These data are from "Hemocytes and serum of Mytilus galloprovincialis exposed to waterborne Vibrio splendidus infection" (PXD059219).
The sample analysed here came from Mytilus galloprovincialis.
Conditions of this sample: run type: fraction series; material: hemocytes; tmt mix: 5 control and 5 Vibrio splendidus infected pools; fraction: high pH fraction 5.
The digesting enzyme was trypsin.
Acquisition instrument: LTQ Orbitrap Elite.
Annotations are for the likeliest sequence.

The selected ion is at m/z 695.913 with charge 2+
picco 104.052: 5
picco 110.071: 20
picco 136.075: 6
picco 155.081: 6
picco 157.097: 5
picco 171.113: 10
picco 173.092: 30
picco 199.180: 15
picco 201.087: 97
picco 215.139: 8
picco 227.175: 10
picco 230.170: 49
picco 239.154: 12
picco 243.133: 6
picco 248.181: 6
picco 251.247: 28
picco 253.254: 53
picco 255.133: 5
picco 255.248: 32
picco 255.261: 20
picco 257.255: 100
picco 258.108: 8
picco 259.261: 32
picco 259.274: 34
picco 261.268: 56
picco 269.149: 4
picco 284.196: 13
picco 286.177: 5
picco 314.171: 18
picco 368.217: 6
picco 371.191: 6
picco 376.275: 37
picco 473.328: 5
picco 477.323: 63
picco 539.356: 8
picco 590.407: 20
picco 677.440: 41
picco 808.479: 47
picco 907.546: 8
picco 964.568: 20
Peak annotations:
  376.28 y1 +K(tmt)
  477.32 y2 +T
  590.41 y3 +I
  677.44 y4 +S
  808.48 y5 +M
  907.55 y6 +V
  964.57 y7 +G
  201.09 b2 +AE
  314.17 b3 +L
  173.09 a2
  286.18 a3
  157.10 internal GV
  171.11 internal LG
  199.18 internal LL-CO
  215.14 internal IT
  227.18 internal LL
  243.13 internal EL
  284.20 internal LLG
  104.05 M immonium
  230.17 cleaved tag
Interpretation: AELLGVMSITK(tmt), 99%
Molecular formula: C59[13C]4H112N13[15N]O18S
Explained intensity: 53%
Order taken from the database: A1-E2